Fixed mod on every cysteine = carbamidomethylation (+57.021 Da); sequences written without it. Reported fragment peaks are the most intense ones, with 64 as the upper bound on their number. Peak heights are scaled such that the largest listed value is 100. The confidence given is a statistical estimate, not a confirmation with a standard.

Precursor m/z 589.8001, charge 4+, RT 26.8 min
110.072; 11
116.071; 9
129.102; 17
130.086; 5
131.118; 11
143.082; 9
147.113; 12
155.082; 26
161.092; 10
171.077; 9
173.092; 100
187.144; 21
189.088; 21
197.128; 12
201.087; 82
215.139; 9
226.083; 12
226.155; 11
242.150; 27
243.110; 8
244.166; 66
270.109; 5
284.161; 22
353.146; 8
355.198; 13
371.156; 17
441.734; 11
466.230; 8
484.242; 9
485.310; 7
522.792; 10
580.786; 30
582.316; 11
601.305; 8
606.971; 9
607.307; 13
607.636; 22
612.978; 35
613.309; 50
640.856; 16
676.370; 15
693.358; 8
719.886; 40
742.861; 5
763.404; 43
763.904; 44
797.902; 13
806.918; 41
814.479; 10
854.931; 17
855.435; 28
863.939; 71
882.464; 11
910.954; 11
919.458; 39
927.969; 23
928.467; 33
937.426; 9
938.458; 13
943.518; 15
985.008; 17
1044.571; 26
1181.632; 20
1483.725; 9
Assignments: y(1)+ = 147.11, y(2)+ = 244.17, y(4)+ = 485.31, y(7)+ = 814.48, y(8)+ = 943.52, y(9)+ = 1044.57, y(9)++ = 522.79, y(10)+ = 1181.63, y(11)++ = 640.86, y(12)++ = 676.37, y(13)++ = 719.89, y(14)++ = 763.40, y(15)++ = 806.92, y(16)++ = 863.94, y(17)++ = 927.97, b(2)+ = 201.09, y(1)-H2O+ = 129.10, y(1)-NH3+ = 130.09, y(2)-H2O+ = 226.16, y(3)-NH3+ = 355.20, y(10)-H2O++ = 582.32, y(16)-H2O++ = 854.93, y(16)-NH3++ = 855.44, y(17)-NH3++ = 919.46, b(3)-H2O+ = 270.11, b(4)-H2O+ = 371.16, b(5)-H2O+ = 484.24, a(2)+ = 173.09, internal ST-CO = 161.09, internal ST-H2O = 171.08, internal TL-CO = 187.14, internal ST = 189.09, internal TL-H2O = 197.13, internal TL = 215.14, internal LQ = 242.15, internal QN = 243.11, Imm-H = 110.07, y(14)++ 13C = 763.90, y(17)++ 13C = 928.47
Best candidate: AESTLQNSSSAVHTESNKLQPK (99%)
Calculated mass: 2355.1666 Da | Precursor mass error: +2.0 ppm | Protein match: WD repeat-containing protein 76 (WDR76, Q9H967) | Protein positions: 105-126 | Organism: Homo sapiens | Precursor neutral mass: 2355.171 Da | Stretches of unproven order: A1-E2, S3-L5, S16-K18, L19-Q20

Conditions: The sample was prepared from Homo sapiens. The protease used was trypsin. The fragmentation method was HCD.